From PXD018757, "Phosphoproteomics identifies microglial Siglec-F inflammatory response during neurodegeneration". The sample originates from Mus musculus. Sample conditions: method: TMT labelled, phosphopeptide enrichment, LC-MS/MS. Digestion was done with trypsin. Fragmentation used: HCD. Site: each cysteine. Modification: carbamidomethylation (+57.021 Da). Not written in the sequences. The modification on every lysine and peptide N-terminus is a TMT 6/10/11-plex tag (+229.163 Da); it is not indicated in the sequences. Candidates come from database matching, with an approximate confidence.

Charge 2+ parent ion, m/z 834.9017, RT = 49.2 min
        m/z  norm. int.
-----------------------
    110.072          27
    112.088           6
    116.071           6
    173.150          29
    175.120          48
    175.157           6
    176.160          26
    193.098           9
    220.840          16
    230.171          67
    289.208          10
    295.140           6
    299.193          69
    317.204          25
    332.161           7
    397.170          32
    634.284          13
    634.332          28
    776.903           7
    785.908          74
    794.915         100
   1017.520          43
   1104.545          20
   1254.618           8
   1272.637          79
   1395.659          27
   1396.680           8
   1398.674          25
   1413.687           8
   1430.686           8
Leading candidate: S[+79.9663]PASPSQAPYAQR
Confidence in the match: 90%
Modified residues: phosphorylation on S1
Elemental formula: C66[13C]4H111N19[15N]O25P
Theoretical neutral mass: 1667.7871 Da
Precursor error: +1.0 ppm
Explained intensity: 51%
Protein match: Cytoplasmic polyadenylation element-binding protein 3 (Cpeb3, Q7TN99)
Taxon: Mus musculus
Measured neutral mass: 1667.789 Da
Stretches of unproven order: P2-A3, P5-A8, P9-Q12
Identified fragments: 112.09 [imm R-NH3], 175.12 [y_1], 230.17 [cleaved tag], 332.16 [internal-APY], 397.17 [b_1], 634.28 [b_4-H2O], 634.33 [y_5], 785.91 [precursor-H3PO4++], 1017.52 [y_9], 1104.55 [y_10], 1254.62 [y_12-H2O], 1272.64 [y_12]